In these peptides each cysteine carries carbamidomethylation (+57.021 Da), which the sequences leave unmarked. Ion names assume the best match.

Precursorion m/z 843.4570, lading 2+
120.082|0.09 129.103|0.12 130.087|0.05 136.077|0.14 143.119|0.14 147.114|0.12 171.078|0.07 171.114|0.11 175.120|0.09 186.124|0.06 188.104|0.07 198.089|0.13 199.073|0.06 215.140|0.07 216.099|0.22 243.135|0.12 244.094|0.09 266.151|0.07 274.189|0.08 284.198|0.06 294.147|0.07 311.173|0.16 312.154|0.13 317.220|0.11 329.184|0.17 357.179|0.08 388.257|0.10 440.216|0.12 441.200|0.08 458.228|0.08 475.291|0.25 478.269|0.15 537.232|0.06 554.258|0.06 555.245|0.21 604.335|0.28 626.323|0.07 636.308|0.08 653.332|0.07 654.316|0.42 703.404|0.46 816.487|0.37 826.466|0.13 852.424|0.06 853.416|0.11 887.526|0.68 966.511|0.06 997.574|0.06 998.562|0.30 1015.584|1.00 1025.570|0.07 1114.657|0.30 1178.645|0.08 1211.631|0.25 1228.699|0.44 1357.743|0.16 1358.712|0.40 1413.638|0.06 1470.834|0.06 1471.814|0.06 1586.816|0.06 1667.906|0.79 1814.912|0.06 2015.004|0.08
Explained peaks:
147.114	y1 +K
317.220	y3 +GL
388.257	y4 +A
475.291	y5 +S
604.335	y6 +E
703.404	y7 +V
816.487	y8 +I
887.526	y9 +A
1015.584	y10 +Q
1114.657	y11 +V
1228.699	y12 +N
1357.743	y13 +E
1470.834	y14 +L
216.099	b2 +QS
329.184	b3 +L
458.228	b4 +E
1211.631	b11
129.103	y1-H2O
130.087	y1-NH3
997.574	y10-H2O
998.562	y10-NH3
198.089	b2-H2O
199.073	b2-NH3
311.173	b3-H2O
312.154	b3-NH3
440.216	b4-H2O
441.200	b4-NH3
554.258	b5-H2O
555.245	b5-NH3
653.332	b6-H2O
654.316	b6-NH3
852.424	b8-H2O
853.416	b8-NH3
188.104	a2
143.119	internal GL-CO
171.114	internal GL
215.140	internal LE-CO
243.135	internal LE
244.094	internal EN
284.198	internal AIV
357.179	internal LEN
Sequence: QSLENVQAIVESAGLK (0.99)
PTMs: none
Precursor mass error: -0.1 ppm
Matched intensity: 73%
Bonds covered: 13 of 15
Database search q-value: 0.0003

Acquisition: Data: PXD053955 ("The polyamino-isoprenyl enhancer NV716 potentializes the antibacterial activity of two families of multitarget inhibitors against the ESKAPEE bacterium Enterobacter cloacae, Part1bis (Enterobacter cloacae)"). The sample was prepared from Enterobacter cloacae. Experimental condition: strain: ATCC 23355; material: cell lysate; extract: streptavidin enrichment of click-labelled proteins. The enzyme used for digestion was trypsin. Measurements were performed with Q Exactive Plus as the instrument. Fragment peaks have been charge-reduced to 1+ wherever their charge could be determined.